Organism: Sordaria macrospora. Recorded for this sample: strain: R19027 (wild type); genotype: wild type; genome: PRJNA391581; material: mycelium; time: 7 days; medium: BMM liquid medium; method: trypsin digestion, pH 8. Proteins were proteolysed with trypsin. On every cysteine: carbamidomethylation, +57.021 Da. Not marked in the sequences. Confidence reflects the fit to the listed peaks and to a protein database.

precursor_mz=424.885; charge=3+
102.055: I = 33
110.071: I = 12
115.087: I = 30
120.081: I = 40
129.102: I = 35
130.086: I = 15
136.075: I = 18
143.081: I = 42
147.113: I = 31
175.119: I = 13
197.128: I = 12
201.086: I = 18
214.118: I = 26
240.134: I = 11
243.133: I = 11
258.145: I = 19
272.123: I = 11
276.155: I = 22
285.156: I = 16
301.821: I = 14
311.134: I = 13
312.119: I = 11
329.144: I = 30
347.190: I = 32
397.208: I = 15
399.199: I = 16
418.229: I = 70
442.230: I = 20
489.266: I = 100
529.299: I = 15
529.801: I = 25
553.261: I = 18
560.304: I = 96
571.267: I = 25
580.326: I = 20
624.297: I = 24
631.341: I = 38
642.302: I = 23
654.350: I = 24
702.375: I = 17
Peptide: QAEIEAAAAAAEK
Estimated confidence: 99%
Share of listed intensity explained: 78% | Cleavages seen: 10 of 12 | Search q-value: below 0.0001 | From protein: OTU domain-containing protein (SMACR_08372, A0A8S8ZPL2) | Residues: 136-148 | Protein's organism: Sordaria macrospora | Residues whose order the peaks leave open: Q1-E3
Peaks accounted for: 489.266 (y5) | 560.304 (y6) | 418.229 (y4) | 143.081 (int. AA) | 631.341 (y7) | 129.102 (y1-H2O) | 102.055 (imm E) | 347.190 (y3) | 147.113 (y1) | 115.087 (int. AA-CO) | 329.144 (b3) | 214.118 (int. AAA) | 571.267 (b5) | 624.297 (b6-H2O) | 642.302 (b6) | 276.155 (y2) | 442.230 (b4) | 258.145 (y2-H2O) | 553.261 (b5-H2O) | 201.086 (int. AE) | 702.375 (y8) | 285.156 (int. AAAA) | 130.086 (y1-NH3) | 311.134 (b3-H2O) | 312.119 (b3-NH3) | 243.133 (int. EI) | 272.123 (int. EAA)